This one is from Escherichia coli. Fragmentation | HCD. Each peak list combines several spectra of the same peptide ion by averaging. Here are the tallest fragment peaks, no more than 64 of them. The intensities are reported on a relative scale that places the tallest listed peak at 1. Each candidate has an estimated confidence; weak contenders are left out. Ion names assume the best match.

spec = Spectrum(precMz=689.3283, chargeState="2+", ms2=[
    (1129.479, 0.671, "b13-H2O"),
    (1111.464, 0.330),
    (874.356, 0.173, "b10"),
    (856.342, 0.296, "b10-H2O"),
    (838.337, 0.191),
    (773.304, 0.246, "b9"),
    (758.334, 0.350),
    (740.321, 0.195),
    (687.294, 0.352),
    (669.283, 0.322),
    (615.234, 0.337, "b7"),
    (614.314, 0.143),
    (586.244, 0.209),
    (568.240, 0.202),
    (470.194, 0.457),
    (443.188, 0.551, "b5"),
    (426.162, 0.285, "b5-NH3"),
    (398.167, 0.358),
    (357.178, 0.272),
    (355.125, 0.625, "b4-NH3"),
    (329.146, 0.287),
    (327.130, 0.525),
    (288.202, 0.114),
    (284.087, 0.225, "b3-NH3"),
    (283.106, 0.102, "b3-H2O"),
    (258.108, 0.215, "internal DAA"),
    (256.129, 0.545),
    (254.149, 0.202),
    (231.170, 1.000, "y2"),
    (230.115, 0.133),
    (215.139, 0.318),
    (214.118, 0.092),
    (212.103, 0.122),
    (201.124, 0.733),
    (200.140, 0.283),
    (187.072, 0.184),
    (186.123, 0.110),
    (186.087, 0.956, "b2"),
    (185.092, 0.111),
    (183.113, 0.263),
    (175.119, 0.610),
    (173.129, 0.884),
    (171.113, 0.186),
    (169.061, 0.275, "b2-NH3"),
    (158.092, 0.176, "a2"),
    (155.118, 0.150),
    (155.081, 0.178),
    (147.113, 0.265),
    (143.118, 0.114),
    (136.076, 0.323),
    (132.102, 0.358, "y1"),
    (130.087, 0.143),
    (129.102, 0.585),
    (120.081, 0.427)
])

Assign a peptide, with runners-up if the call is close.
ANDAAGDGTTTATVL - 99%

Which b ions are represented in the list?
b2, b5, b7, b9 and b10.

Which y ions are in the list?
y1 and y2.